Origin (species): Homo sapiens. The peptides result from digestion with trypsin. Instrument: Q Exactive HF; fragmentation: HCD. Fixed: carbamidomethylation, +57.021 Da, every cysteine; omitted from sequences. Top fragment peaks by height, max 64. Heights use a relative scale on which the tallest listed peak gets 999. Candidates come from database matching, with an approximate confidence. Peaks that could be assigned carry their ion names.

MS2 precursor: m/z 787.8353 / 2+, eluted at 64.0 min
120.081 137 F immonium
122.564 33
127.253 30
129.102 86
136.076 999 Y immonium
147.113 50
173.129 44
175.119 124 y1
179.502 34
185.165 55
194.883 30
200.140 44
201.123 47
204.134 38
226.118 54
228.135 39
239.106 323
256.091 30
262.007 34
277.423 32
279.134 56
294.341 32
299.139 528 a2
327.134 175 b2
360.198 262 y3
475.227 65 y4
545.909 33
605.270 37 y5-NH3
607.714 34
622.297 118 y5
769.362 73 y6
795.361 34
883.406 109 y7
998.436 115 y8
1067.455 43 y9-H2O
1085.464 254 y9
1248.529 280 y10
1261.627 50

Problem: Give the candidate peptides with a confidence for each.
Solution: YYYSDNFFDGQR
Confidence: 0.90

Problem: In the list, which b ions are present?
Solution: b2.

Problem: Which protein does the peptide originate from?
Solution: Protein salvador homolog 1 (SAV1, Q9H4B6), residues 133 to 144.

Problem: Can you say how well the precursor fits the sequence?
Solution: The calculated value is m/z 787.8310, and the resulting error is +5.5 ppm.

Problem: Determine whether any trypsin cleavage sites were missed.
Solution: It has none.